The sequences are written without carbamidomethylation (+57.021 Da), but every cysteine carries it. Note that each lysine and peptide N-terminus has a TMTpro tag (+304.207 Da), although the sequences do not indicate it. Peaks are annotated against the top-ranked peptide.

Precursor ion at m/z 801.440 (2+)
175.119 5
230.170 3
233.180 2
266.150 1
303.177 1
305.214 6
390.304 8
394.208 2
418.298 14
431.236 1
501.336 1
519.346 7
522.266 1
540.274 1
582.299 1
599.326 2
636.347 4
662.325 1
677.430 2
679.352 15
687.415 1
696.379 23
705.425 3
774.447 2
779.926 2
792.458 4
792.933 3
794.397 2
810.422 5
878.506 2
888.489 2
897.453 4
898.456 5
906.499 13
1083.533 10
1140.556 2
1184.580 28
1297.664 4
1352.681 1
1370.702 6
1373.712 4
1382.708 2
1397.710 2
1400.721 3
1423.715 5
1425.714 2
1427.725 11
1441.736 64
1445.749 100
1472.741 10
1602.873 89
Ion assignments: 175.119 (y1); 266.150 (internal PPA); 303.177 (y3); 305.214 (intact tag); 390.304 (a1); 394.208 (internal PPAQ); 418.298 (b1); 431.236 (y4); 501.336 (b2-H2O); 519.346 (b2); 522.266 (internal PPAQGA); 582.299 (y6-NH3); 599.326 (y6); 677.430 (a3); 679.352 (y7-NH3); 687.415 (b3-H2O); 696.379 (y7); 705.425 (b3); 774.447 (b4-H2O); 792.458 (b4); 792.933 (parent-NH3^2); 810.422 (y8); 878.506 (a5); 888.489 (b5-H2O); 897.453 (y9); 906.499 (b5); 1083.533 (y10); 1184.580 (y11)
Possible identities:
  ITWSNPPAQGAR	99%
Theoretical neutral mass: 1600.8646 Da
Share of listed intensity explained: 34%
Bond coverage: 9 of 11
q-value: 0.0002
Residues the ladder does not order: P7-A8, G10-A11

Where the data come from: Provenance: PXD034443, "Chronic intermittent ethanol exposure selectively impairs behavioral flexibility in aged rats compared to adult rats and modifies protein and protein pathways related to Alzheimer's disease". Sample species: Rattus norvegicus. Experimental condition: material: hippocampus; time: aged (70 weeks old at start); tmt mix: ethanol gavage and water gavage rats; fraction: 11. The digesting enzyme was trypsin. Acquired on Q Exactive HF.